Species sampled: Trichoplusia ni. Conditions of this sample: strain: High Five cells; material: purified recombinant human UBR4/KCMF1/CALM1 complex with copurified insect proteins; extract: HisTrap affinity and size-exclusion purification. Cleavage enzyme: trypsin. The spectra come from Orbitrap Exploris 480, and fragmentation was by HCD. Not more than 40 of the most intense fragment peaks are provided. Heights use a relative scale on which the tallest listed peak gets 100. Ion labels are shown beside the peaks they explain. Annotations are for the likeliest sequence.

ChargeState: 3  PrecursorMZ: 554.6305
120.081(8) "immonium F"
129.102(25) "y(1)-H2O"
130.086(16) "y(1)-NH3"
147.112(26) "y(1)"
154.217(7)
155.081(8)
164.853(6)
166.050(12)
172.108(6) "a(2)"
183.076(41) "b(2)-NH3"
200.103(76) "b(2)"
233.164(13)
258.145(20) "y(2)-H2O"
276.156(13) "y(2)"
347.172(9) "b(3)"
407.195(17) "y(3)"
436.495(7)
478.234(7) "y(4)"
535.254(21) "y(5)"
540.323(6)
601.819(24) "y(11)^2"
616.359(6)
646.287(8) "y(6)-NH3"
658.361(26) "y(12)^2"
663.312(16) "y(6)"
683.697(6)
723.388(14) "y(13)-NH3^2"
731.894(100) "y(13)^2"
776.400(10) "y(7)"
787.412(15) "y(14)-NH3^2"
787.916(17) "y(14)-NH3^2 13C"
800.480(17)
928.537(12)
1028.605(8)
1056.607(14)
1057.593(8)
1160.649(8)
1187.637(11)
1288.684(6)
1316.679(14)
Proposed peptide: AQFIARQALQGAMEK (99%)
Mods: none
Calculated mass: 1660.8719 Da
Mass error: -1.3 ppm
Explained intensity: 75%
Bonds covered: 10 of 14
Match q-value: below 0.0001
Source protein: Ecto-NOX disulfide-thiol exchanger 2-like (LOC113496549, A0A7E5VTH0)
Location: 510-524
Protein's organism: Trichoplusia ni